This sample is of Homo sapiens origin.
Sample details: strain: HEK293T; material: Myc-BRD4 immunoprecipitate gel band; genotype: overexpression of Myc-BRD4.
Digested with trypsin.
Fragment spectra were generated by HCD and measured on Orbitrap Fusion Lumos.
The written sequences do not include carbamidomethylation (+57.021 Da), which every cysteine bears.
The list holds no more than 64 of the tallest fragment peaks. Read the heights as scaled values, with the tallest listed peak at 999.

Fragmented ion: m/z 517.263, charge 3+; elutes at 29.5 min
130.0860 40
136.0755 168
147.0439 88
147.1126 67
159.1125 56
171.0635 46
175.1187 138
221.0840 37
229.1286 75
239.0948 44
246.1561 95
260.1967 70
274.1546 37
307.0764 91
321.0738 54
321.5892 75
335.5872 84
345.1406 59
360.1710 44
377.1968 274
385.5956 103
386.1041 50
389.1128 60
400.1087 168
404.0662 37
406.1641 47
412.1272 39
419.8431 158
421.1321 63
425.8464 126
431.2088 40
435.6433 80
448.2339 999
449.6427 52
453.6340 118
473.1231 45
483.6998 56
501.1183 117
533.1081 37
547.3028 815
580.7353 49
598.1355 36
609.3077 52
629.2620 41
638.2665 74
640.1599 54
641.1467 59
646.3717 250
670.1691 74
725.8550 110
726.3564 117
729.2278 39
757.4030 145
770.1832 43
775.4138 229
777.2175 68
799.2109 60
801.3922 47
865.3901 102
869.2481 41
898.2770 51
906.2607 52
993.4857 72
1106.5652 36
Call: VSEQLKCCS[+27.9949]GILK
Estimated confidence: 0.40
Competing matches: none found
Observed mass: 1548.767 Da
Annotation: 147.1126 [y1 +K], 260.1967 [y2 +L], 865.3901 [y7], 993.4857 [y8 +K], 1106.5652 [y9 +L], 725.8550 [y12++ +SEQ], 130.0860 [y1-NH3], 609.3077 [y10-NH3++], 580.7353 [b10-NH3++], 159.1125 [a2], 726.3564 [y12++ isotope]